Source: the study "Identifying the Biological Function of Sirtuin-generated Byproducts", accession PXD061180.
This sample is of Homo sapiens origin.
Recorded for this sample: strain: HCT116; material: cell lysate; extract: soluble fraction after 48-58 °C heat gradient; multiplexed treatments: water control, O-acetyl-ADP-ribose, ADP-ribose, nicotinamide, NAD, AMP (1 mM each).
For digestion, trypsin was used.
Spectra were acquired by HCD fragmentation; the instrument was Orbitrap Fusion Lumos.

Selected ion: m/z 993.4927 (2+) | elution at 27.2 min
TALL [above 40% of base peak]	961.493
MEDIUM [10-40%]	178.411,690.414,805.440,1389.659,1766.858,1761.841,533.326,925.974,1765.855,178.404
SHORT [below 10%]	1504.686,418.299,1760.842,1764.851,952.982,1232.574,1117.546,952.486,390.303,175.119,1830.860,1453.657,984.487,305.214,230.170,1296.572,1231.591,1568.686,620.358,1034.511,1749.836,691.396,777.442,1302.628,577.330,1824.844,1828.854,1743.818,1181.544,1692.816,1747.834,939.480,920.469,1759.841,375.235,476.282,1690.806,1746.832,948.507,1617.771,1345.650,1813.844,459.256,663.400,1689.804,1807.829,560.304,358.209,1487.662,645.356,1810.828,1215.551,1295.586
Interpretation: [+304.2071]-IDSANM[+15.9949]NDDITTSLR
Probability: 99%
PTMs: a TMTpro tag on the N-terminus and oxidation on M6 | Backbone bonds with an ion: 13 of 14 | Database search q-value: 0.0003 | Protein match: Exosome complex exonuclease RRP44 (DIS3, Q9Y2L1) | Residues: 597-611
Ion assignments: y1 175.119 | intact tag 305.214 | y3-NH3 358.209 | y3 375.235 | a1 390.303 | b1 418.299 | y4-NH3 459.256 | y4 476.282 | b2 533.326 | y5-NH3 560.304 | y5 577.330 | b3 620.358 | a4 663.400 | y6 690.414 | b4 691.396 | a5 777.442 | b5 805.440 | y8 920.469 | precursor-CH4SO++ 961.493 | precursor-H2O++ 984.487 | y9 1034.511 | y10-CH4SO 1117.546 | b8 1181.544 | y11-CH4SO 1231.591 | b9-CH4SO 1232.574 | y11 1295.586 | b9 1296.572 | y12-CH4SO 1302.628 | b10-CH4SO 1345.650 | y13-CH4SO 1389.659 | y13 1453.657 | y14-CH4SO 1504.686 | y14 1568.686